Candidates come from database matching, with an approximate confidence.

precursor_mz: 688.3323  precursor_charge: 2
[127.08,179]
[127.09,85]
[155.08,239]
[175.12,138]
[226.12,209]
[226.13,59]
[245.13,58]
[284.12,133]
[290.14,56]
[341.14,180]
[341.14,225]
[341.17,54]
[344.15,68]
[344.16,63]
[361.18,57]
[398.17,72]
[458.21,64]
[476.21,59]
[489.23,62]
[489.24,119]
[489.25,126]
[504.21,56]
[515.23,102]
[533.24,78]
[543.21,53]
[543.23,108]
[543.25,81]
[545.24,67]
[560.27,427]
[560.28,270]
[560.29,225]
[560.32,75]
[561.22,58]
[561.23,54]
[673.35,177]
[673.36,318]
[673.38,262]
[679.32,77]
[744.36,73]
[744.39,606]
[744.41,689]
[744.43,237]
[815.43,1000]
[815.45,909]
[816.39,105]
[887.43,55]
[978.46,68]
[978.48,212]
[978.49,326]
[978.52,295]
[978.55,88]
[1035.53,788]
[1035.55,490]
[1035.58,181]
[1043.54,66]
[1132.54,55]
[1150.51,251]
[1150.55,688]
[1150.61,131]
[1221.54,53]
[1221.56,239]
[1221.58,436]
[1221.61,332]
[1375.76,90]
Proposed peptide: GPADGYAAIAQADR [99%]
PTMs: none
Calculated mass: 1374.6528 Da
Error: -2.0 ppm
Share of listed intensity explained: 46%
Bonds covered: 12 of 13
Stretches of unproven order: G1-P2
Fragment assignments: [(175.12, "y1"), (290.14, "y2"), (361.18, "y3"), (489.24, "y4"), (560.28, "y5"), (673.36, "y6"), (744.41, "y7"), (815.43, "y8"), (978.49, "y9"), (1035.53, "y10"), (1150.55, "y11"), (1221.58, "y12"), (226.12, "b3"), (341.14, "b4"), (398.17, "b5"), (561.23, "b6"), (816.39, "b9"), (887.43, "b10"), (344.16, "y3-NH3"), (543.25, "y5-NH3"), (1132.54, "y11-H2O"), (543.21, "b6-H2O"), (679.32, "precursor-H2O^2"), (284.12, "PAD internal"), (504.21, "PADGY internal")]

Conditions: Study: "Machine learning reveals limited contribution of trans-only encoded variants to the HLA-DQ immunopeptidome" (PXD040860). Sample source (organism): Homo sapiens. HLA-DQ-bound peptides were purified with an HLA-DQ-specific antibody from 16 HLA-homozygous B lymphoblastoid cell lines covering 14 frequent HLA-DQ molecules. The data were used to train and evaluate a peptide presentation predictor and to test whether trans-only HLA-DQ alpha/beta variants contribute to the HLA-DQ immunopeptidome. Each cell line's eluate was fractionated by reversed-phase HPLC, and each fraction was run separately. Sample details: run type: fraction series; strain: IHW09090; material: HLA-homozygous B lymphoblastoid cells; medium: RPMI with 15% fetal bovine serum and sodium pyruvate; extract: HLA-DQ-bound peptides (SPVL3 antibody affinity eluate); fraction: RP-HPLC fraction 19. No digest: the peptides were measured without adding a protease. Spectra were acquired on TripleTOF 5600.